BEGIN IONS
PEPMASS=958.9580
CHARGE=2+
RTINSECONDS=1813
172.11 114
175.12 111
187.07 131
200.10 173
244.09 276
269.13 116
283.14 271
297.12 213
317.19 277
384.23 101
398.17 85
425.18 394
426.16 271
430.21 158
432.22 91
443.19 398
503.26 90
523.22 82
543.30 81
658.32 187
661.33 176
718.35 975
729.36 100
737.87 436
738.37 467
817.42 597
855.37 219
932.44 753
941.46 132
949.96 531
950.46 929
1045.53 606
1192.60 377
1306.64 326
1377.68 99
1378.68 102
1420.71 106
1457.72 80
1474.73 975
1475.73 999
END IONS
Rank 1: QAGGEPANFLDVGGTADAAR (99%)
Formula: C80H125N25O30
Error: -0.5 ppm
Bond coverage: 14 of 19
Protein: Succinate--CoA ligase [ADP-forming] subunit beta (sucC, F0RFX9)
Species: Cellulophaga lytica
Measured neutral mass: 1915.901 Da
Fragment matches:
- y1+, 175.12
- y3+, 317.19
- y4+, 432.22
- y5+, 503.26
- y7+, 661.33
- y8+, 718.35
- y9+, 817.42
- y10+, 932.44
- y11+, 1045.53
- y12+, 1192.60
- y13+, 1306.64
- y14+, 1377.68
- y15+, 1474.73
- y15++, 737.87
- b2+, 200.10
- b5+, 443.19
- y15-NH3++, 729.36
- b4-NH3+, 297.12
- b5-H2O+, 425.18
- b5-NH3+, 426.16
- b6-NH3+, 523.22
- b9-NH3+, 855.37
- a2+, 172.11
- parent-H2O++, 949.96
- int GE, 187.07
- int GGE, 244.09
- int PAN, 283.14
- int PANF, 430.21
- int PANFL, 543.30
- int PANFLD, 658.32
- y15++ M+1, 738.37
- parent-H2O++ M+1, 950.46
- y14+ M+1, 1378.68
- y15+ M+1, 1475.73

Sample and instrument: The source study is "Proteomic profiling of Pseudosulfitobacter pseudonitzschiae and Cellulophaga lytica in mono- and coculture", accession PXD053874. The study's record names Cellulophaga lytica and Pseudosulfitobacter pseudonitzschiae. Conditions of this sample: material: cells from agar colonies; medium: RMAR agar (1.2% agar). The digestion used trypsin. Spectra from Orbitrap Exploris 480, fragmentation method HCD.